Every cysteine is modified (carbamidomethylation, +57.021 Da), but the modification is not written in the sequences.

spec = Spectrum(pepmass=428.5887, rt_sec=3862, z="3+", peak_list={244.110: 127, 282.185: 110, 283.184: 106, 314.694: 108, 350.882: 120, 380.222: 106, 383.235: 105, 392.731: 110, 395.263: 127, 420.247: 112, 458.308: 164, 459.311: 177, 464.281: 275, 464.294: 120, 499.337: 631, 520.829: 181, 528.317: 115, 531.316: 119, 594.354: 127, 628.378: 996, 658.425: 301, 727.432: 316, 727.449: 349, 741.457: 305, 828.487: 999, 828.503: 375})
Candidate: GWLVTVEVKPR
Conf.: almost certain, 99%
Modified residues: none | Chemical formula: C60H98N16O15 | Monoisotopic mass: 1282.7398 Da | Matched intensity: 56% | Bond coverage: 6 of 10 | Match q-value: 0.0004 | Precursor neutral mass: 1282.744 Da
Interpreted peaks:
b2 244.11
y5 2+ 314.69
y3-NH3 383.24
y8 2+ 464.28
y4 499.34
y9 2+ 520.83
y5 628.38
y6 727.45
y7 828.49

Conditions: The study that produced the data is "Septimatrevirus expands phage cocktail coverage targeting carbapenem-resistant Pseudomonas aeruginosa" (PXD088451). Cleaved with trypsin. Measured on timsTOF HT.